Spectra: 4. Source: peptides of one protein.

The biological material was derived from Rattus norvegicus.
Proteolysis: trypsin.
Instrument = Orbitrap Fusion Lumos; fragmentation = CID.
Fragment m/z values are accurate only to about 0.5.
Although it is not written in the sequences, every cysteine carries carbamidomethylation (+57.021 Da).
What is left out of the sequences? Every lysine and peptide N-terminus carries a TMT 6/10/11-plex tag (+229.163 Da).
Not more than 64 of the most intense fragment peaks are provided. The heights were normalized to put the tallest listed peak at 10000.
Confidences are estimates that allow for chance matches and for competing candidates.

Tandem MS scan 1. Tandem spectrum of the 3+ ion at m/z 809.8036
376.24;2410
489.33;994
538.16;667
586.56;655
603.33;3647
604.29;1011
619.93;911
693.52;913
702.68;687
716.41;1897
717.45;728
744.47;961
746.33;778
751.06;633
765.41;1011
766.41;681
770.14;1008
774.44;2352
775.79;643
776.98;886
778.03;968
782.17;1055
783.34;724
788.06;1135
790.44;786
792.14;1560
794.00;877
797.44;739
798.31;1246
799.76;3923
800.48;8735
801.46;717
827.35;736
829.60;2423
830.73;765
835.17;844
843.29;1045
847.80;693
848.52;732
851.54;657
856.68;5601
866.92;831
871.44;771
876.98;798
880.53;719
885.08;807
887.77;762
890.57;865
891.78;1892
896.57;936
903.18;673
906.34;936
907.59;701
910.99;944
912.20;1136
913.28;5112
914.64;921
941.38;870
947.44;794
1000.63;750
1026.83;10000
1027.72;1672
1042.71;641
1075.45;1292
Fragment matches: [(376.24, "y1+"), (489.33, "y2+"), (603.33, "y3+"), (604.29, "y3+ isotope"), (619.93, "b10++"), (693.52, "b11++"), (716.41, "y4+"), (717.45, "y4+ isotope"), (799.76, "b13++"), (800.48, "b6+"), (801.46, "b6+ isotope"), (829.60, "y5+"), (830.73, "y5+ isotope"), (856.68, "b14++"), (913.28, "b15++"), (947.44, "b7+"), (1026.83, "b17++"), (1042.71, "y7+"), (1075.45, "b9+")]
Sequence: ALETGVFGAYFNVLINLK
Certainty: very high, 99%

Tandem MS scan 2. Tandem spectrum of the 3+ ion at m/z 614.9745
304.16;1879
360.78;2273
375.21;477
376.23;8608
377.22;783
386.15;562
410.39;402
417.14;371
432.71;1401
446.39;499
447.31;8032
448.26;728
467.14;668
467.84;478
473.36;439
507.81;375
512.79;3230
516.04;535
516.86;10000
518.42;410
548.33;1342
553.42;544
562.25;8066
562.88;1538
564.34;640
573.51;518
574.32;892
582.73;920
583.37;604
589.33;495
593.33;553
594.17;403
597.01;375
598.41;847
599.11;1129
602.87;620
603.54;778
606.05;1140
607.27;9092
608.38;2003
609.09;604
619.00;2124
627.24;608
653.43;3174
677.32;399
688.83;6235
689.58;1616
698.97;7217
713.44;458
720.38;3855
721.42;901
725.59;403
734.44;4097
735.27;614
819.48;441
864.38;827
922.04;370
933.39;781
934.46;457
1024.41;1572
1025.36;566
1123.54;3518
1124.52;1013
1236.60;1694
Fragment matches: [(304.16, "y3++"), (360.78, "y4++"), (376.23, "y1+"), (377.22, "y1+ isotope"), (386.15, "b2+"), (410.39, "y5++"), (432.71, "b6++"), (447.31, "y2+"), (448.26, "y2+ isotope"), (473.36, "b3+"), (512.79, "b7++"), (562.25, "b8++"), (589.33, "y3-H2O+"), (607.27, "y3+"), (608.38, "y3+ isotope"), (619.00, "b9++"), (698.97, "b10++"), (720.38, "y4+"), (721.42, "y4+ isotope"), (734.44, "b11++"), (819.48, "y5+"), (864.38, "b6+"), (1024.41, "b7+"), (1025.36, "b7+ isotope"), (1123.54, "b8+"), (1124.52, "b8+ isotope"), (1236.60, "b9+")]
Sequence: GVSM[Oxidation]DECVLCAK
Certainty: very high, 99%

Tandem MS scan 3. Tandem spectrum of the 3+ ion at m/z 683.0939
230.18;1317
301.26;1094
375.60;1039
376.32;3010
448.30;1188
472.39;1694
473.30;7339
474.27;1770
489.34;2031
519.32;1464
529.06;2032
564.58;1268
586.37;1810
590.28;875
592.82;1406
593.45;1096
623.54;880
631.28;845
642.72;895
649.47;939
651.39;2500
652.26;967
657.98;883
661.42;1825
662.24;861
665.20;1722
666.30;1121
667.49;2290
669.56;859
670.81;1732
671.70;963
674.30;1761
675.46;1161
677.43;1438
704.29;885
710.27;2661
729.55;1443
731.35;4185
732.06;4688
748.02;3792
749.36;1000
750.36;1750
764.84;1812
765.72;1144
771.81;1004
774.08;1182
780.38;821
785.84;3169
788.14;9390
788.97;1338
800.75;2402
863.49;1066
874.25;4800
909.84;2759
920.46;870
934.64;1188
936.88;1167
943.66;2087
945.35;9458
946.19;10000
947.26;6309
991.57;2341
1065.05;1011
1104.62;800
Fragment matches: [(301.26, "b1+"), (376.32, "y1+"), (448.30, "b2+"), (472.39, "y4++"), (473.30, "y2+"), (474.27, "y2+ isotope"), (519.32, "b3+"), (529.06, "y5++"), (564.58, "y6++"), (586.37, "y3+"), (590.28, "b4+"), (592.82, "y7++"), (649.47, "y8++"), (677.43, "precursor-H2O+++"), (729.55, "y9++"), (731.35, "b10++"), (750.36, "b5+"), (788.14, "b11++"), (800.75, "y11++"), (863.49, "b6+"), (874.25, "y12++"), (920.46, "b7+"), (943.66, "y4+"), (991.57, "b8+"), (1104.62, "b9+")]
Sequence: AFAACLGAIKLPK
Certainty: very high, 99%

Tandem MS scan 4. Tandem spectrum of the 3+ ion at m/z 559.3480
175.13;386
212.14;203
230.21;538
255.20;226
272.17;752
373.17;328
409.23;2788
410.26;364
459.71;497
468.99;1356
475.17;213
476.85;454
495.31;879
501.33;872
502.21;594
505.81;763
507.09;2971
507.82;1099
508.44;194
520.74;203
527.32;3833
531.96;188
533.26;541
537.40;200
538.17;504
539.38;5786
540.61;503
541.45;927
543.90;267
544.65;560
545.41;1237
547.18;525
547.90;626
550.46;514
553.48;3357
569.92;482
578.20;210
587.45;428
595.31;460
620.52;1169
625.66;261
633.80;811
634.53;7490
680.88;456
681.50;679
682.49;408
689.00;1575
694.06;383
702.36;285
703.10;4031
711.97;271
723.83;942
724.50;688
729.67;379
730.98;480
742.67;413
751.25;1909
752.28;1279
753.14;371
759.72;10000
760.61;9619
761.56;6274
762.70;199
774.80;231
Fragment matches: [(175.13, "y1+"), (272.17, "y2+"), (409.23, "y3+"), (410.26, "y3+ isotope"), (476.85, "y6++"), (501.33, "b7+++"), (538.17, "y4+"), (541.45, "b3++"), (545.41, "y7++"), (553.48, "precursor-H2O+++"), (569.92, "b4++"), (587.45, "b1+"), (595.31, "y5+"), (634.53, "b5++"), (703.10, "b6++"), (724.50, "b2+"), (751.25, "b7++")]
Sequence: KHKGEHPR
Certainty: very high, 99%

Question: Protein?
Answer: Formimidoyltransferase-cyclodeaminase (Ftcd, O88618).

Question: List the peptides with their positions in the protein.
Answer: KHKGEHPR (77-84), GVSMDECVLCAK (98-109), AFAACLGAIKLPK (415-427), ALETGVFGAYFNVLINLK (486-503).

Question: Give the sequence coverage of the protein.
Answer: Coverage by residue: 51 of 541 (9%).